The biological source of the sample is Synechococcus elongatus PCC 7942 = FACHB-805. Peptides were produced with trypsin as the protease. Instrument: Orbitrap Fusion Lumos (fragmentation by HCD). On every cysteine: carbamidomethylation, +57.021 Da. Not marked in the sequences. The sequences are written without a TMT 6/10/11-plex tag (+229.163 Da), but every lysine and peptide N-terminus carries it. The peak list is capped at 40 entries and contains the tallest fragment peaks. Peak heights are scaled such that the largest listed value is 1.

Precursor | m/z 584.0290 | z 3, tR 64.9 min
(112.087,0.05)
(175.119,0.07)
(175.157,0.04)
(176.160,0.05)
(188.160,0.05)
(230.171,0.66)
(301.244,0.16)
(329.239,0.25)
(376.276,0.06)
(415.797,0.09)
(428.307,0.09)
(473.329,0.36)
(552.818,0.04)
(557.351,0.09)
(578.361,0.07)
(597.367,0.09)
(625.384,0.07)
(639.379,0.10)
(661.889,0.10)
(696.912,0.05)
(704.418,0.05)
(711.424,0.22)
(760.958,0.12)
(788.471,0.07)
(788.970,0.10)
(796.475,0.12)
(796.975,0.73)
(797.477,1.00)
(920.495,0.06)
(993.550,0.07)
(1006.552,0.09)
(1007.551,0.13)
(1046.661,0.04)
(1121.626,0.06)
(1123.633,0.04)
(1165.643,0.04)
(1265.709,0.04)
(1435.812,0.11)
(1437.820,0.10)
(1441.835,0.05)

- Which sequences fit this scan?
  1) VVEFSEKPK, probability 0.99

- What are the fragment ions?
  whole tag = 230.171, a1 = 301.244, b1 = 329.239, y1 = 376.276, y3^2 = 415.797, b2 = 428.307, y2 = 473.329, b3 = 557.351, y6^2 = 597.367, b7^2 = 639.379, y7^2 = 661.889, b4 = 704.418, y8^2 = 711.424, b6 = 920.495, y5 = 1046.661

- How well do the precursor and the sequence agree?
  The computed m/z is 584.0288; the error is therefore +0.4 ppm.

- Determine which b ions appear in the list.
  b1, b2, b3, b4, b6 and b7.

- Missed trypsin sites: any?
  Zero missed sites.

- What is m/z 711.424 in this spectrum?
  The peak at m/z 711.424 belongs to y8^2, i.e. the last 8 residues (VEFSEKPK), charge 2+.